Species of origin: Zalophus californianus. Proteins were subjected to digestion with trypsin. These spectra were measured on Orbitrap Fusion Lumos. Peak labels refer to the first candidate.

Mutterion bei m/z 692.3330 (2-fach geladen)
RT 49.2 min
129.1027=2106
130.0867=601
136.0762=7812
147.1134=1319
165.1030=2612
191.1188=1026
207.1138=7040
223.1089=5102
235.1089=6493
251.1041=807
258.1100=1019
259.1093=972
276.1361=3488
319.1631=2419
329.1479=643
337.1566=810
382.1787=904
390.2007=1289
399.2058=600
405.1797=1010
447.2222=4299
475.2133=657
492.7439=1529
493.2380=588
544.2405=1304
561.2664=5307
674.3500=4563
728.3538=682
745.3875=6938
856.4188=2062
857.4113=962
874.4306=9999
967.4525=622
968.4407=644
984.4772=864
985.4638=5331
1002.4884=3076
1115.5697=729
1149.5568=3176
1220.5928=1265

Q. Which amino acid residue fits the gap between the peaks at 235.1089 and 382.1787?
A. The difference is 147.0698, which corresponds to phenylalanine (F), residue mass 147.0684.

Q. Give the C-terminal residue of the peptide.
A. K = lysine.

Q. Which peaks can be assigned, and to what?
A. 147.1134 -> y_1 | 319.1631 -> y_3 | 390.2007 -> y_4 | 447.2222 -> y_5 | 561.2664 -> y_6 | 674.3500 -> y_7 | 745.3875 -> y_8 | 874.4306 -> y_9 | 1002.4884 -> y_10 | 1149.5568 -> y_11 | 1220.5928 -> y_12 | 235.1089 -> b_2 | 382.1787 -> b_3 | 129.1027 -> y_1-H2O | 130.0867 -> y_1-NH3 | 544.2405 -> y_6-NH3 | 728.3538 -> y_8-NH3 | 856.4188 -> y_9-H2O | 857.4113 -> y_9-NH3 | 984.4772 -> y_10-H2O | 985.4638 -> y_10-NH3 | 492.7439 -> y_10-H2O++ | 493.2380 -> y_10-NH3++ | 207.1138 -> a_2 | 258.1100 -> int(QE) | 276.1361 -> int(FQ) | 329.1479 -> int(QEA) | 405.1797 -> int(FQE) | 136.0762 -> immonium Y

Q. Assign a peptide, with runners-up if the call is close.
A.
1. YAFQEALNGAGDK (almost certain)